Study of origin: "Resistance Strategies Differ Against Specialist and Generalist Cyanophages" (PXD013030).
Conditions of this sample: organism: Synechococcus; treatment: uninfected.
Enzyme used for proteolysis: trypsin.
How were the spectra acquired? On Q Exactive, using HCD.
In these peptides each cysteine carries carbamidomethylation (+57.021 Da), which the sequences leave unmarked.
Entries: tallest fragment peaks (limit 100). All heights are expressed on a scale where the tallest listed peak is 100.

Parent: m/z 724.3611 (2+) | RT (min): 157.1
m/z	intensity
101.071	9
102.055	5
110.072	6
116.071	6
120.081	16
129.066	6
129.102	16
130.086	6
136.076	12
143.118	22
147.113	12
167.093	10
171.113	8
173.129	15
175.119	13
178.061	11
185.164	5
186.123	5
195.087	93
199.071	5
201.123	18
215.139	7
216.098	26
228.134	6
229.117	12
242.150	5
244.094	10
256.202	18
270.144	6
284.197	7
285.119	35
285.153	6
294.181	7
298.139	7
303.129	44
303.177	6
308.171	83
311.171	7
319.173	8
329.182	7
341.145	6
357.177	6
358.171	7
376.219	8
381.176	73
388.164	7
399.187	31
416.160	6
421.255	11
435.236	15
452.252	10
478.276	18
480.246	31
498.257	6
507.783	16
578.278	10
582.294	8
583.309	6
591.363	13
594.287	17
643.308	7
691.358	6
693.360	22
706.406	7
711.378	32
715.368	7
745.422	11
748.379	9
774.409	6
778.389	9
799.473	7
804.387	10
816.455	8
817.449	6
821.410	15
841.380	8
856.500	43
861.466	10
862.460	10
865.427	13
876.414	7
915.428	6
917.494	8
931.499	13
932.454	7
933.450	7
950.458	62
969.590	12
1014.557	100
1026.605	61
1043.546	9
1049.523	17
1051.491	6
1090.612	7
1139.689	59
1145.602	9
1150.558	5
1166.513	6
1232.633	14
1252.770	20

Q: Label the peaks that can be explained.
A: 147.113 y1 +K, 294.181 y2 +F, 480.246 y4 +DA, 594.287 y5 +N, 693.360 y6 +V, 821.410 y7 +Q, 950.458 y8 +E, 1049.523 y9 +V, 199.071 b2 +(-17.03)-QS, 298.139 b3 +V, 399.187 b4 +T, 498.257 b5 +V, 129.102 y1-18, 130.086 y1-17, 804.387 y7-17, 932.454 y8-18, 381.176 b4-18, 270.144 a3, 357.177 internal-VEQ, 101.071 Imm-Q, 102.055 Imm-E, 120.081 Imm-F, 933.450 y8-18 M+1

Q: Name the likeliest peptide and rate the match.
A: (-17.03)-QSVTVEQVNDAFK
Estimated probability: 90%

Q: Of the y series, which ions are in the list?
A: y1, y2, y4, y5, y6, y7, y8 and y9.

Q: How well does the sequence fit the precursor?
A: The calculated m/z equals 724.3568; accordingly, the error equals +5.9 ppm.

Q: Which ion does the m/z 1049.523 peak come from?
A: m/z 1049.523 is assigned as y9, that is, the last 9 residues (VEQVNDAFK), charge 1+.

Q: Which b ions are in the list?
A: b2, b3, b4 and b5.